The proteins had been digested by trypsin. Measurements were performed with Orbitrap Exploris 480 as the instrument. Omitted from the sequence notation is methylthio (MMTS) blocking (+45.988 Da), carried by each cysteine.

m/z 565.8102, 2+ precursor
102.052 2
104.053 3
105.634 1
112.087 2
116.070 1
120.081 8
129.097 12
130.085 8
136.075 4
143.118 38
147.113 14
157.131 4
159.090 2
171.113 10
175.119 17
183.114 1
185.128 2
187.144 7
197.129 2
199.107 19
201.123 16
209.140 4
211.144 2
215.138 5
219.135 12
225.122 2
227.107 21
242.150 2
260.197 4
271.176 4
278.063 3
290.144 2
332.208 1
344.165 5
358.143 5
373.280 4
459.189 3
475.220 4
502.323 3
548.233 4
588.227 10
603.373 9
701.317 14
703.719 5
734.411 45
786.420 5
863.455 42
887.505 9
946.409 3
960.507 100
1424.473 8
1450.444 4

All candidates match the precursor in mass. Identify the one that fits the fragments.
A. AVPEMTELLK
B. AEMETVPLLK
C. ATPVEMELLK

Choose A, AVPEMTELLK.

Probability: 0.99
Assignments:
104.053  Imm-M
130.085  y1-17
143.118  a2
147.113  y1
171.113  b2
197.129  VP internal
260.197  y2
358.143  PEM internal
373.280  y3
459.189  PEMT internal
475.220  MTEL internal
502.323  y4
603.373  y5
701.317  PEMTEL internal
734.411  y6
863.455  y7
960.507  y8